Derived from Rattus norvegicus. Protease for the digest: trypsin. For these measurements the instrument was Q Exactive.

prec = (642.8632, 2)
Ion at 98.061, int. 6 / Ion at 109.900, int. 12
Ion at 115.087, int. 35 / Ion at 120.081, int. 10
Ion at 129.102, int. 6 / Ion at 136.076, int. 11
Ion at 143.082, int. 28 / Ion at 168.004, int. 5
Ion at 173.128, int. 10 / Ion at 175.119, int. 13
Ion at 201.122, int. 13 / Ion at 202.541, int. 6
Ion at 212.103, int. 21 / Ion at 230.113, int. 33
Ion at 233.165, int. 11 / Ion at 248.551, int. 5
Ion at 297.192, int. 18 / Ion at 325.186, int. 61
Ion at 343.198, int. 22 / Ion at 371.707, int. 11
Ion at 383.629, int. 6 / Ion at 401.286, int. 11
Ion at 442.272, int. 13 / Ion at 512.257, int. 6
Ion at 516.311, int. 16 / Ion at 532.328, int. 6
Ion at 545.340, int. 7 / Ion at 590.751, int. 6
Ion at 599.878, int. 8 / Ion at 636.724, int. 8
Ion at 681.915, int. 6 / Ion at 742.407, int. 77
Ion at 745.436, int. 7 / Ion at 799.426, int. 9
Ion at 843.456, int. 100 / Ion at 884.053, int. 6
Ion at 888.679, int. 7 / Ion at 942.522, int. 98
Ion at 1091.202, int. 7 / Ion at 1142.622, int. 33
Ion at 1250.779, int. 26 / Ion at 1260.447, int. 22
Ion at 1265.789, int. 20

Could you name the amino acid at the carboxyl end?
The residue is arginine (R).

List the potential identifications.
- [Carbamyl]-VSIVTPEDILR, probability 85%
- something unlisted, probability 15%

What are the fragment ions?
a1 115.09
b1 143.08
int(SI-CO) 173.13
y1 175.12
int(SI) 201.12
b2-H2O 212.10
b2 230.11
b3-H2O 325.19
b3 343.20
y6^2 371.71
y3 401.29
y4 516.31
y6 742.41
y7 843.46
y8 942.52

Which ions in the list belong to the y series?
y1, y3, y4, y6, y7 and y8.

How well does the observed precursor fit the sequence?
The m/z calculates to 642.8615, so the error is +2.6 ppm.